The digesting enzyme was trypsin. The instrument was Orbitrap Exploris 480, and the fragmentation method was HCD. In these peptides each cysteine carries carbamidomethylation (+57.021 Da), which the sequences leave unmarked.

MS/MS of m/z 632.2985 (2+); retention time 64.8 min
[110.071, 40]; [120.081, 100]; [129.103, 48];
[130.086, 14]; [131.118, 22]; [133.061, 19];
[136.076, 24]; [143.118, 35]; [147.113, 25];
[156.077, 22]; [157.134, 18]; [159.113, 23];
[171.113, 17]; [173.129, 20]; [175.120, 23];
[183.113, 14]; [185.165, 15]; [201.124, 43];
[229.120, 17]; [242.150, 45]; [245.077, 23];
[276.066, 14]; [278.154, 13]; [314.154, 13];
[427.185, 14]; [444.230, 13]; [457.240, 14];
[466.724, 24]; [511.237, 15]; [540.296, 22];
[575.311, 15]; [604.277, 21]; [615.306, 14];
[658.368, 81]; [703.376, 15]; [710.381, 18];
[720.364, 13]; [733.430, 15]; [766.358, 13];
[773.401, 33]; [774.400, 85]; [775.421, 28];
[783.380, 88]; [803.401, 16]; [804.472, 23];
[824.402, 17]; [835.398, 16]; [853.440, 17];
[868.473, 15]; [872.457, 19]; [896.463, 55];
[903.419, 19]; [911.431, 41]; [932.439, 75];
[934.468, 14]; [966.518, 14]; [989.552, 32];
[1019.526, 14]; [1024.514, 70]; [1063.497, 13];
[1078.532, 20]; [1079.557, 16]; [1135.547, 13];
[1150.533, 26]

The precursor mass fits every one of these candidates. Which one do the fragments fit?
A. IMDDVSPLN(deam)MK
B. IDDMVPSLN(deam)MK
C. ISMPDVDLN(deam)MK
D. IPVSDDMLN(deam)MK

Option C: ISMPDVDLN(deam)MK.

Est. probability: 0.85
Identified fragments: 932.439 = y8, 129.103 = y1-H2O, 201.124 = b2, 147.113 = y1, 466.724 = y8++, 173.129 = a2, 835.398 = y7, 130.086 = y1-NH3, 183.113 = b2-H2O, 314.154 = b3-H2O, 278.154 = y2, 1063.497 = y9, 720.364 = y6